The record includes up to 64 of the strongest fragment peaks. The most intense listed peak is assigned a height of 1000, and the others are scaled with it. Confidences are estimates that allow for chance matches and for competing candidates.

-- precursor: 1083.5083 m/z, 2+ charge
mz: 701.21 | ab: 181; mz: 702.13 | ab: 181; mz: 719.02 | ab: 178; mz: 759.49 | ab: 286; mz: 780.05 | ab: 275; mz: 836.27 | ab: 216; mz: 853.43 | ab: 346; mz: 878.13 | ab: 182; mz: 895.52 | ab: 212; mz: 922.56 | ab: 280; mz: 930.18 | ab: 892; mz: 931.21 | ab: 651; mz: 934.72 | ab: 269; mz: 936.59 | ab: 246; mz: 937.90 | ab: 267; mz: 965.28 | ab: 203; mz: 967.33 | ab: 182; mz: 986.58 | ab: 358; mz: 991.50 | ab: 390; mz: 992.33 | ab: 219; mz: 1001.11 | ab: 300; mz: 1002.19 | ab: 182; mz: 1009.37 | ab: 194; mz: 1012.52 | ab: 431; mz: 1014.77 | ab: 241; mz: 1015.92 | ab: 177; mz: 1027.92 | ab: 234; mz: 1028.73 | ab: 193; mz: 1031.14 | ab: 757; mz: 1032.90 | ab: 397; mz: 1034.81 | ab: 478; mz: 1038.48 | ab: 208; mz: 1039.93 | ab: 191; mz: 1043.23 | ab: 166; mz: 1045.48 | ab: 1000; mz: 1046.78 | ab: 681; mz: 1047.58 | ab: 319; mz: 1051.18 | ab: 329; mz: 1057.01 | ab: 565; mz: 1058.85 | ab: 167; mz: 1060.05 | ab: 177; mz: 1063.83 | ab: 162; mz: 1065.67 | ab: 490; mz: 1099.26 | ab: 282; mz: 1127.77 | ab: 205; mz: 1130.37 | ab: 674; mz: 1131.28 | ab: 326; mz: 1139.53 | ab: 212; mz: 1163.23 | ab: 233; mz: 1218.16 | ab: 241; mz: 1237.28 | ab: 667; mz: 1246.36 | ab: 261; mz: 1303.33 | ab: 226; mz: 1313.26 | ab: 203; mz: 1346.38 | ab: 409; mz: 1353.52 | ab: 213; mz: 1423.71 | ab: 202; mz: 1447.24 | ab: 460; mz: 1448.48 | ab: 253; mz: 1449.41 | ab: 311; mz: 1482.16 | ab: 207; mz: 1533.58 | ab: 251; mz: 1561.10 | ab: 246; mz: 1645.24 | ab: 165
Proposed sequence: DTSQSSITTDVTPEASGNVEK - 0.90
Error: +2.3 ppm; Taxon: Ceratopteris richardii; Neutral mass: 2165.002 Da; Residues the ladder does not order: D1-I7, T9-D10, P13-A15, S16-K21
Assigned peaks:
y9	930.18
y10	1031.14
y11	1130.37
y13	1346.38
b7	719.02
b15	1533.58
y9 isotope	931.21
y11 isotope	1131.28

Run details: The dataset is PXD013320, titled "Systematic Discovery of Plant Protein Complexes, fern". The biological source of the sample is Ceratopteris richardii. Recorded for this sample: run type: fraction series; material: frond extract; extract: native extract, size exclusion chromatography. Protease used: trypsin. Acquisition instrument: Orbitrap Fusion. Low-resolution MS/MS; allow 0.5 m/z on fragment masses.